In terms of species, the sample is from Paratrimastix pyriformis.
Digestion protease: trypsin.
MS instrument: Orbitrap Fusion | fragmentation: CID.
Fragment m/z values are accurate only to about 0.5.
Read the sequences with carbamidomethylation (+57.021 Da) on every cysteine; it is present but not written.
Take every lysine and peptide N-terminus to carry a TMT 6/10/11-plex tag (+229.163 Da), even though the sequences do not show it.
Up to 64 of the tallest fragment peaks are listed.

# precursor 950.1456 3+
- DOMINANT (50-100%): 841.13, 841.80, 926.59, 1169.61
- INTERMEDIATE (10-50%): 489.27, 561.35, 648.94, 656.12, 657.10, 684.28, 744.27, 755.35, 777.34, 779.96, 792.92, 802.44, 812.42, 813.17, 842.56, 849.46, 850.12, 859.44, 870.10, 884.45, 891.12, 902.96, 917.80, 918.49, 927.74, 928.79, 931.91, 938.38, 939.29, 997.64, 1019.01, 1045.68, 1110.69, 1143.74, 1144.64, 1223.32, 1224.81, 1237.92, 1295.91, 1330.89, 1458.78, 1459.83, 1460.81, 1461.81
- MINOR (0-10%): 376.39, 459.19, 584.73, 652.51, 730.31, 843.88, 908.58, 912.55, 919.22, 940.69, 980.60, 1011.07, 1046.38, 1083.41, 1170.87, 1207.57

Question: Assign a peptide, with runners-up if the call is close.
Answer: CLAIDHDNAGAWANLANCYLK, probability 99%

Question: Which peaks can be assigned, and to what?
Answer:
- 376.39: y1
- 489.27: y2
- 648.94: b10^2
- 652.51: y3
- 684.28: b11^2
- 777.34: y11^2 or b12^2
- 802.44: b5
- 812.42: y4
- 813.17: b13^2
- 841.13: y13^2
- 870.10: b14^2
- 908.58: y5-H2O
- 917.80: b15-H2O^2
- 926.59: y5
- 927.74: y5 M+1
- 980.60: y6-NH3
- 997.64: y6
- 1019.01: b17^2
- 1110.69: y7
- 1224.81: y8
- 1295.91: y9

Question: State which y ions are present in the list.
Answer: y1, y2, y3, y4, y5, y6, y7, y8, y9 and y13.

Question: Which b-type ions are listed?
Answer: b5, b10, b11, b13, b14 and b17.